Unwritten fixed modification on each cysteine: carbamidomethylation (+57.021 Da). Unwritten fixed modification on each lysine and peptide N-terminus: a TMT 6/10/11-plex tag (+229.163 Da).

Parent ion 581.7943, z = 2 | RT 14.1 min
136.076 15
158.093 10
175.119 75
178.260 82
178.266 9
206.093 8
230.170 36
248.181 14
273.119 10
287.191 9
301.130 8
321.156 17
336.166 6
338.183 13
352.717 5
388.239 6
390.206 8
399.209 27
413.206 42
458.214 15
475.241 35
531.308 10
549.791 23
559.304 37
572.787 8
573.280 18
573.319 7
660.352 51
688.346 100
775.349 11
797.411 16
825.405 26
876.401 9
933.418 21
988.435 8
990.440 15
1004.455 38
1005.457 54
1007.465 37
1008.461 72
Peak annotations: [(136.076, "Imm-Y"), (158.093, "y(1)-NH3"), (175.119, "y(1)"), (230.170, "intact tag"), (273.119, "TGN internal"), (287.191, "b(1)"), (301.130, "HY internal"), (321.156, "y(2)-NH3"), (338.183, "y(2)"), (388.239, "b(2)"), (413.206, "b(6)++"), (458.214, "y(3)-NH3"), (475.241, "y(3)"), (531.308, "a(4)"), (559.304, "b(4)"), (572.787, "precursor-H2O++"), (573.280, "precursor-NH3++"), (660.352, "a(5)"), (688.346, "b(5)"), (775.349, "y(6)"), (797.411, "a(6)"), (825.405, "b(6)"), (876.401, "y(7)")]
Candidate peptides:
1. GTGNEHYR | 99%
Mods: only the fixed ones | Elemental formula: C46[13C]4H76N15[15N]O16 | Calculated monoisotopic mass: 1161.5730 Da | Backbone bonds with an ion: 6 of 7 | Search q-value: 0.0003 | Precursor neutral mass: 1161.574 Da | Order not shown by the fragments: G3-N4

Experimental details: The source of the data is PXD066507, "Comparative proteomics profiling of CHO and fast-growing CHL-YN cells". The sample was prepared from Cricetulus griseus. The sample: tmt channels: CHO-K1-IgG cells, CHL-YN-IgG cells, lung tissue (triplicates); fraction: 24. Proteolytic enzyme: trypsin. Instrument: Orbitrap Fusion Lumos, HCD.